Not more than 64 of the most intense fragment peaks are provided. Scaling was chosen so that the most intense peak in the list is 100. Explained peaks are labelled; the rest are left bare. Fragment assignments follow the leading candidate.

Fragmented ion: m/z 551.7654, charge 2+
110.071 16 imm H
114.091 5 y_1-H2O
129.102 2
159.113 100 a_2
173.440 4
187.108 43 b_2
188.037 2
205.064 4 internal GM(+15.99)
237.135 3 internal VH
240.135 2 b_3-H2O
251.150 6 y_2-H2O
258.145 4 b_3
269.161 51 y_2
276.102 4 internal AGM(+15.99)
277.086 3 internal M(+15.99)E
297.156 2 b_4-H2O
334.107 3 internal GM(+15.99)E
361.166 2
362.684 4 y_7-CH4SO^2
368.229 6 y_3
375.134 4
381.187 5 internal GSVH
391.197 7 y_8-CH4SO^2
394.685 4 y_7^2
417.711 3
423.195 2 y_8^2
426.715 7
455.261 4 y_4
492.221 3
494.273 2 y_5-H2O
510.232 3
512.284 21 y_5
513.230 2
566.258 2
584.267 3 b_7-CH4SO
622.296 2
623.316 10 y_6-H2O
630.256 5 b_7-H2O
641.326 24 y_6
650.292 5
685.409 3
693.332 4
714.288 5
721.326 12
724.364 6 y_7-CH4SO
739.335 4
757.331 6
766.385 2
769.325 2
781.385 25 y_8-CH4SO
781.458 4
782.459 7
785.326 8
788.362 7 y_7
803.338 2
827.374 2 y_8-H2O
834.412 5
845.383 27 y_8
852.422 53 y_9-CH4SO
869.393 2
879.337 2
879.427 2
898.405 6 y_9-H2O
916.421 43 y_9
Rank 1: SVAGM(+15.99)EGSVHL
P(correct): 0.99
Mods: oxidation on M5
Molecular formula: C45H75N13O17S
Precursor error: +3.4 ppm
Intensity explained: 83%
Cleavages seen: 8 of 10
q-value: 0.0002
Order taken from the database: S1-V2, H10-L11

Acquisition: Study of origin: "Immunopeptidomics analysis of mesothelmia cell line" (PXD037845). The sample was prepared from Homo sapiens. No protease was added before measurement. Note that the instrument was Orbitrap Fusion.